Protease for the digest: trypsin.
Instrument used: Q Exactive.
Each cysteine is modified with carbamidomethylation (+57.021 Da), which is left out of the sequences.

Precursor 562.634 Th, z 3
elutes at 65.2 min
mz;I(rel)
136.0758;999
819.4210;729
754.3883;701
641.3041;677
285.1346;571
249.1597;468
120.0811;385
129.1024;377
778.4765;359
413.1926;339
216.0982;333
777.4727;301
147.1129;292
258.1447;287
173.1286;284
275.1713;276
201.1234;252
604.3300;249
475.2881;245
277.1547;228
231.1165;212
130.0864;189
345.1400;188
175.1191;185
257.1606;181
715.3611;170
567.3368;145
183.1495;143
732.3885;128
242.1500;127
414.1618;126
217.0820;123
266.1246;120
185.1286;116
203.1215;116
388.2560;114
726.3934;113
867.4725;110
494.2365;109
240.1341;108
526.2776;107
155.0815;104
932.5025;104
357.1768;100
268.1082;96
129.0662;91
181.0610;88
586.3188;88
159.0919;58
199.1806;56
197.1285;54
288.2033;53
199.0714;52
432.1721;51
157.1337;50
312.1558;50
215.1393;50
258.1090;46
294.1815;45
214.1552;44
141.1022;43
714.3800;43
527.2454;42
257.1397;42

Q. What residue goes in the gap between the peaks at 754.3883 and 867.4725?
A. The gap comes to 113.0842. The residue that fits is leucine or isoleucine (L/I), residue mass 113.0841.

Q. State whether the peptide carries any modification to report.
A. No.

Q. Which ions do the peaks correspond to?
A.
mz,ion
120.0811,F immonium
129.1024,y1-H2O
130.0864,y1-NH3
147.1129,y1
173.1286,internal LS-CO
199.0714,internal ES-H2O
201.1234,internal LS
214.1552,internal QL-CO
216.0982,internal SQ
217.0820,internal ES
242.1500,internal QL
257.1397,a2
257.1606,y2-H2O
258.1090,internal QE
258.1447,y2-NH3
266.1246,internal HQ
275.1713,y2
285.1346,b2
345.1400,internal SQE
357.1768,internal QLD
388.2560,y3
413.1926,b3
432.1721,internal SQES
475.2881,y4
494.2365,internal HQLD
526.2776,b4
586.3188,y5-H2O
604.3300,y5
641.3041,b5
714.3800,y6-H2O
715.3611,y6-NH3
726.3934,a6
732.3885,y6
754.3883,b6
819.4210,y7
867.4725,b7
932.5025,y8

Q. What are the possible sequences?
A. FHQLDILSQESIQK, probability 0.99

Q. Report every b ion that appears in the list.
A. b2, b3, b4, b5, b6 and b7.